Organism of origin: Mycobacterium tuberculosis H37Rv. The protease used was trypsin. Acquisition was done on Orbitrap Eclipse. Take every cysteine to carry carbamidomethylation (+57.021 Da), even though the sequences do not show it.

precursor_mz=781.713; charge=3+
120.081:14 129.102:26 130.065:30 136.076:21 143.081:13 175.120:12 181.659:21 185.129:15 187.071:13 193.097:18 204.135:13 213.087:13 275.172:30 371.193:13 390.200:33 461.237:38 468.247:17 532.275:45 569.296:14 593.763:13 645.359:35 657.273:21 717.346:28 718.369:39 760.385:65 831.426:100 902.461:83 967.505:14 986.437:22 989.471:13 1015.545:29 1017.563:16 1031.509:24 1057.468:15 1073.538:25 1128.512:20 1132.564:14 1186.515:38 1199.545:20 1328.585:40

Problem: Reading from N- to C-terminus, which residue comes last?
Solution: K = lysine.

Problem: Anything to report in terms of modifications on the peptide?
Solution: The answer is no.

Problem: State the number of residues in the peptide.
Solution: Residues: 24.

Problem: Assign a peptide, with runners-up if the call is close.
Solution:
#1 AAPDLTDDLTDAELAADLAADAGK, 99%

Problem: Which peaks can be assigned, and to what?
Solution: 129.102: y1-H2O, 143.081: b2, 185.129: internal LA, 187.071: internal DA, 204.135: y2, 213.087: internal PD, 275.172: y3, 371.193: internal LAAD, 390.200: y4, 461.237: y5, 468.247: b5, 532.275: y6, 569.296: b6, 645.359: y7, 657.273: internal PDLTDD, 760.385: y8, 831.426: y9, 902.461: y10, 1015.545: y11, 1128.512: b11, 1199.545: b12, 1328.585: b13